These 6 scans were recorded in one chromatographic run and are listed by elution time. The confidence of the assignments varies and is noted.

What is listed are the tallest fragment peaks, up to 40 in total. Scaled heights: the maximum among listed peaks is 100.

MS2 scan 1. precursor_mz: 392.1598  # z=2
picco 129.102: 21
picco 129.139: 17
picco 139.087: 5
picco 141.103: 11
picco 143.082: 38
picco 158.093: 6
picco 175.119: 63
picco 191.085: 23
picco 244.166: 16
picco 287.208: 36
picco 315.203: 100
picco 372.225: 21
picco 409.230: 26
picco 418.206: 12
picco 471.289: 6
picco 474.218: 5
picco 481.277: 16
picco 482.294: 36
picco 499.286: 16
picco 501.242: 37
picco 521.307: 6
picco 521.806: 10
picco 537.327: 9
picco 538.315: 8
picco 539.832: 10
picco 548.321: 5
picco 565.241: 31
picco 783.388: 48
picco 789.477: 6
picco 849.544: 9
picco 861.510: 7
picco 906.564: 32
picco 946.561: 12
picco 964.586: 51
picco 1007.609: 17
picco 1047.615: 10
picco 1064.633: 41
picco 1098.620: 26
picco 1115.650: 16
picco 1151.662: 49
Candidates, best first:
1. M[+15.9949]ANSGC[+57.0215]K [0.45]
Annotation:
565.241  y5+
191.085  a2+
129.102  y1-H2O+

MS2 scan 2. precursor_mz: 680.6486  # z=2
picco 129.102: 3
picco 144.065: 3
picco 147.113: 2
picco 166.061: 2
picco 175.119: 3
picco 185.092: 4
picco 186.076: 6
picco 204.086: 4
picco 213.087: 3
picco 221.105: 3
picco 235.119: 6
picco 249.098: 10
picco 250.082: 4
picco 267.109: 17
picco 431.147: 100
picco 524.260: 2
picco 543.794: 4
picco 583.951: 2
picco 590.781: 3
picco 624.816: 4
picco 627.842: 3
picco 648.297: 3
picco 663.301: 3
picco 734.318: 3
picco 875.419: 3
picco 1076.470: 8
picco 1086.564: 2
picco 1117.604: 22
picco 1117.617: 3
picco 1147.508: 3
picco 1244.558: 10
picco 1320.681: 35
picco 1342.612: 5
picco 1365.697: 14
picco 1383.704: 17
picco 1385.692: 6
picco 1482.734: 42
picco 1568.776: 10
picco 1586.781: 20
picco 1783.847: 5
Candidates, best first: none found

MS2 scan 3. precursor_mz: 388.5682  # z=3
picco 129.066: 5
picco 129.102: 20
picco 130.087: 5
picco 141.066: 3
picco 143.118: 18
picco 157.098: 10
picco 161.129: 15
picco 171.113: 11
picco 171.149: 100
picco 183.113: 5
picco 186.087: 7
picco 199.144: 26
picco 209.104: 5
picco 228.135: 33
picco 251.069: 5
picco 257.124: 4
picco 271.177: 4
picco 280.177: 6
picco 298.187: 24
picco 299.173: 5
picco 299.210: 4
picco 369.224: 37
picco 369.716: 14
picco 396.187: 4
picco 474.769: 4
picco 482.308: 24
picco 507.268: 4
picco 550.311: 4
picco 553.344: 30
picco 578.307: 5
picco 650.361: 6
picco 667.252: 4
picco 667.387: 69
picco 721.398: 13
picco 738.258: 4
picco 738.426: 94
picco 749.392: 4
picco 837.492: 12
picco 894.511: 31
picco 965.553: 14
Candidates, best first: none found

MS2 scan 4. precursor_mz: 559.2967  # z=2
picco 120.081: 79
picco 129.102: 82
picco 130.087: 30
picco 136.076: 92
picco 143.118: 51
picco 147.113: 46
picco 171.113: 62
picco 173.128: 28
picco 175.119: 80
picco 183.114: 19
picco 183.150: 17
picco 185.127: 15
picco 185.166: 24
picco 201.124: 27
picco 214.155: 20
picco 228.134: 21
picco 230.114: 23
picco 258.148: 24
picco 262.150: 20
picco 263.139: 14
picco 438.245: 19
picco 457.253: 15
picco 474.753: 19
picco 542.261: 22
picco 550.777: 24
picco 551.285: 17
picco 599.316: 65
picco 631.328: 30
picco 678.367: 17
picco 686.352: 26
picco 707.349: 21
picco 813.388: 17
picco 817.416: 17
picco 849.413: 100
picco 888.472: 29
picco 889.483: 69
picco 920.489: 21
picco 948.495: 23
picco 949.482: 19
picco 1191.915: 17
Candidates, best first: none found

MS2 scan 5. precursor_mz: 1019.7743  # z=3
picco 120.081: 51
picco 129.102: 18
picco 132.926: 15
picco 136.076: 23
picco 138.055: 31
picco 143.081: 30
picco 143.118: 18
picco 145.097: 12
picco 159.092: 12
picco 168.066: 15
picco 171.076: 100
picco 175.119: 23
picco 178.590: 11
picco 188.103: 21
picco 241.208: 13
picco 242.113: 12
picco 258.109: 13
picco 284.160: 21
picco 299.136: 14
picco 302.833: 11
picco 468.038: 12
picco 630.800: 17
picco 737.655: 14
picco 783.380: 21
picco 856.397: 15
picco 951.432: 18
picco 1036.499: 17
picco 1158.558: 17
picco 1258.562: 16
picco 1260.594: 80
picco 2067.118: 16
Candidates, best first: not identified

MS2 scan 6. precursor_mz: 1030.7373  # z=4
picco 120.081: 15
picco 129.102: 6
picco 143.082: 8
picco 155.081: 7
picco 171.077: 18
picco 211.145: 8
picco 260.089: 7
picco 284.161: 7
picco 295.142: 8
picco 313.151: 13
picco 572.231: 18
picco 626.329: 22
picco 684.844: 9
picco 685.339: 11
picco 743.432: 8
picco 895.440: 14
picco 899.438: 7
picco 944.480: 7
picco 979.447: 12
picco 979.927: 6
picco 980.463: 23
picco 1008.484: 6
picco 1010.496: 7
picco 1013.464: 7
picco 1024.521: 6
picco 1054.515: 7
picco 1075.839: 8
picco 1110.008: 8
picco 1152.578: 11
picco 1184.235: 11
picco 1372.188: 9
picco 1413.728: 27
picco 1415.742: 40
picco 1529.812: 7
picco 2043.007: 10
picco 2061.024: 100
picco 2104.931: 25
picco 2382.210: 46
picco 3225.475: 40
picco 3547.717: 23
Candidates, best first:
1. SGDPSQPLLPQHSSLETQLFC[+57.0215]EQGDGGTEGHSPSGILEK [0.60]
Annotation:
3225.475  y30+
2104.931  y20+
572.231  b6+
120.081  immonium F
895.440  b9+
313.151  int PSQ
979.447  y19++
684.844  y14++
743.432  y7+
295.142  int PSQ-H2O
1075.839  y30+++
260.089  b3+
129.102  y1-H2O+

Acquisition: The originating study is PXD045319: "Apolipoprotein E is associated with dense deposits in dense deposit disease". The sample derives from Homo sapiens. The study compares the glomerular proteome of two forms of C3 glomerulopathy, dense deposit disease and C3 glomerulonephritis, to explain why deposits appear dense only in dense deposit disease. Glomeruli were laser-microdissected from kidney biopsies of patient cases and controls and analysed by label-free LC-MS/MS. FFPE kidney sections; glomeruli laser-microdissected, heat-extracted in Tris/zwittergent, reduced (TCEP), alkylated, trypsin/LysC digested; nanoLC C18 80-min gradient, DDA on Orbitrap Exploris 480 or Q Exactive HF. Enzyme used for proteolysis: trypsin.